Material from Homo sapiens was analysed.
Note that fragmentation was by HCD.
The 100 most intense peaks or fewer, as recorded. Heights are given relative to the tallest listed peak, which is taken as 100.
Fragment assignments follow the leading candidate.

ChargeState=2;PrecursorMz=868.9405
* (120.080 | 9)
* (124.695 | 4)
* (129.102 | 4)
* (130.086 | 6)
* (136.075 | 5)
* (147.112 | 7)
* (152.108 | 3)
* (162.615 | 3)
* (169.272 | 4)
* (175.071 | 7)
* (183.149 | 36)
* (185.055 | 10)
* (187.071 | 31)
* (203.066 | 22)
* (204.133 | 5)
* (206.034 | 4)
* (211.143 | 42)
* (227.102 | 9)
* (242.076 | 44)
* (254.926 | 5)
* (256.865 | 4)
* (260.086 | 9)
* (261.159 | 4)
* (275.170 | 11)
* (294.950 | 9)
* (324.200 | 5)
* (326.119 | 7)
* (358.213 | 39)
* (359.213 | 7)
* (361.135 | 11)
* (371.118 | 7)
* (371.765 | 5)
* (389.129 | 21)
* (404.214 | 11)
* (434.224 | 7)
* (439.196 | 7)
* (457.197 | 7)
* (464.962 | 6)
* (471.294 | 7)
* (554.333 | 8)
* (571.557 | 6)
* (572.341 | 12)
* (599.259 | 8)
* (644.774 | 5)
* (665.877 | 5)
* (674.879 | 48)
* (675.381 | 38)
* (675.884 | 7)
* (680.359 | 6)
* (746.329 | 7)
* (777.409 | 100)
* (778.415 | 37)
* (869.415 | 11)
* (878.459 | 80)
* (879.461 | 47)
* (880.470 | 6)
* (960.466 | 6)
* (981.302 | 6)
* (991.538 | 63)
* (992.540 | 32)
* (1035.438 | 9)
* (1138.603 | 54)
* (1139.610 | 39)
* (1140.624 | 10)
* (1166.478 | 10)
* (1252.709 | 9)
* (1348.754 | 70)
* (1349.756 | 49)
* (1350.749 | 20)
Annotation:
147.112 → y1
204.133 → y2
275.170 → y3
404.214 → y4
680.359 → y6
777.409 → y7
878.459 → y8
991.538 → y9
1138.603 → y10
1348.754 → y12
674.879 → y12++
203.066 → b2
260.086 → b3
389.129 → b4
599.259 → b6
746.329 → b7
960.466 → b9
129.102 → y1-H2O
130.086 → y1-NH3
665.877 → y12-H2O++
185.055 → b2-H2O
242.076 → b3-H2O
371.118 → b4-H2O
175.071 → a2
361.135 → a4
183.149 → internal PL-CO
187.071 → internal GQ(deam)
211.143 → internal PL
227.102 → internal Q(deam)P
261.159 → internal LF
358.213 → internal PLF
471.294 → internal PLFL
572.341 → internal PLFLT
120.080 → imm. F
136.075 → imm. Y
359.213 → internal PLF 13C
675.381 → y12++ 13C
675.884 → y12++ 13C2
778.415 → y7 13C
879.461 → y8 13C
880.470 → y8 13C2
992.540 → y9 13C
1139.610 → y10 13C
1349.756 → y12 13C
1350.749 → y12 13C2
Peptide candidates: {"DSGQ(deam)PLFLTPYIEAGK": "99%"}
Modified residues: deamidation on Q4
Calculated mass: 1735.8669 Da
Intensity explained: 88%
Backbone bonds with an ion: 12 of 15
Protein's organism: Homo sapiens
Stretches of unproven order: D1-S2, P5-L6, Y11-I12